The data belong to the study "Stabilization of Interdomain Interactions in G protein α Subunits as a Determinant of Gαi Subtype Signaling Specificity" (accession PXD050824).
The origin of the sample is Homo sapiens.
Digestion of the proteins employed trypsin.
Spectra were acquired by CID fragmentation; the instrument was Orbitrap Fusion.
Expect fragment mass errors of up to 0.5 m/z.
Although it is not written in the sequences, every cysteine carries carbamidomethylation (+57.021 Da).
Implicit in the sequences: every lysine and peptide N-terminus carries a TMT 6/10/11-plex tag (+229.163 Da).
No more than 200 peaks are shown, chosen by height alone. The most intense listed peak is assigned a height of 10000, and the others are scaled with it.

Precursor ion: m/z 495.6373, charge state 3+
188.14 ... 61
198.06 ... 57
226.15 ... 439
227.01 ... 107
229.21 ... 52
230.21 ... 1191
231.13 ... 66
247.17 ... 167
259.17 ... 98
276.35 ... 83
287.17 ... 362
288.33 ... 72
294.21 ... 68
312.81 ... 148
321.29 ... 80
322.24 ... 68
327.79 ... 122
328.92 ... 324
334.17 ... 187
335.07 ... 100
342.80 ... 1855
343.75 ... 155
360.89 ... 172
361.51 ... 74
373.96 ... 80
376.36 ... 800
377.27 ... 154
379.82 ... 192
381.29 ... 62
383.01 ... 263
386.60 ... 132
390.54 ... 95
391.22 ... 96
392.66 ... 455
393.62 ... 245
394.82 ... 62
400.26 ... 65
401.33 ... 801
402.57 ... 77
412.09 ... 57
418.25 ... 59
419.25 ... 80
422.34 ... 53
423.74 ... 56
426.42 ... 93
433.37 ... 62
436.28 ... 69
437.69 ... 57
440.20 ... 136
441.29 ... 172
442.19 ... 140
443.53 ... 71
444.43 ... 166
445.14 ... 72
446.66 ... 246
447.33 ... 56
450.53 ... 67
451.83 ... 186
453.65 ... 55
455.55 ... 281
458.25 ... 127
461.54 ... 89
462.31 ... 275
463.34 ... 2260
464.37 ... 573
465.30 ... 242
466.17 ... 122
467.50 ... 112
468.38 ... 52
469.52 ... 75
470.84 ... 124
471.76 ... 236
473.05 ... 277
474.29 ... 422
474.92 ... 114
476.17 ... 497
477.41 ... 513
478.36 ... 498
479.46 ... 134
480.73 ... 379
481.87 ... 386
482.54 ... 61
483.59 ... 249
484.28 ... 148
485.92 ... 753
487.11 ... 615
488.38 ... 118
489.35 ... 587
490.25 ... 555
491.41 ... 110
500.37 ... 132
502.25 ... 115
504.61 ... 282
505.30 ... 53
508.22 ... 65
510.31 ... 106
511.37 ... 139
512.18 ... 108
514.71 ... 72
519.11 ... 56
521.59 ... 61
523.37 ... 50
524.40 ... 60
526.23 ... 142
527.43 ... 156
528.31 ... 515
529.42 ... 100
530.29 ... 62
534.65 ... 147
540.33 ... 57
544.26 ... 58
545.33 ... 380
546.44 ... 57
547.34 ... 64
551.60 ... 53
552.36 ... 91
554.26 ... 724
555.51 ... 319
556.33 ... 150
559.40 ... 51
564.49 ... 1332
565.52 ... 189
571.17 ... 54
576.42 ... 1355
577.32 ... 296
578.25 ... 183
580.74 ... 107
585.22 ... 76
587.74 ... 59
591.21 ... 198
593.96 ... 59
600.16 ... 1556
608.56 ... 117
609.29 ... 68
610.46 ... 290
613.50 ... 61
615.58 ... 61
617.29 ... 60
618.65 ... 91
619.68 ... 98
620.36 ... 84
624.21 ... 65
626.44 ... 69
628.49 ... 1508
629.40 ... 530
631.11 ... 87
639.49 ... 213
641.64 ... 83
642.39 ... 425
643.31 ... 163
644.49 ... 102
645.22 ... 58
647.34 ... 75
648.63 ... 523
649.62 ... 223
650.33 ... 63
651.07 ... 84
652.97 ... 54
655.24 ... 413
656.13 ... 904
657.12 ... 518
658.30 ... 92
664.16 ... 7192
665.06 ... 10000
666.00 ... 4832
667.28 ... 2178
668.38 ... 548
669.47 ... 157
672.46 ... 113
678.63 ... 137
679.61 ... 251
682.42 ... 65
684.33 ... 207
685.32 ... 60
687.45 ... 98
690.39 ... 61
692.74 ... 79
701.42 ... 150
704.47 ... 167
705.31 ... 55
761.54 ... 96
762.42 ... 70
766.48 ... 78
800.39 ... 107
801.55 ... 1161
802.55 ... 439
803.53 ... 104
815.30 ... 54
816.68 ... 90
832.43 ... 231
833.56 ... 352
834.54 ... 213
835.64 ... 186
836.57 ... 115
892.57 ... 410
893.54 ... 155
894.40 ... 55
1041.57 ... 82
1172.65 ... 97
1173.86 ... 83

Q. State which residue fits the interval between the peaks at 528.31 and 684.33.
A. A difference of 156.02 is observed; it matches arginine (R), residue mass 156.10.

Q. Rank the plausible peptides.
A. GPGSRPQISK, probability 0.99

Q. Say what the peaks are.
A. y2 463.34, b5++ 342.80, y9++ 600.16, y3 576.42, y5 801.55, y5++ 401.33, y1 376.36, y2 13C 464.37, b4 528.31, y5 13C 802.55, b1 287.17, b9++ 555.51, y3 13C 577.32, b5 684.33, y1 13C 377.27, b4 13C 529.42, b5 13C 685.32

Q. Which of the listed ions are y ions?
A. y1, y2, y3, y5 and y9.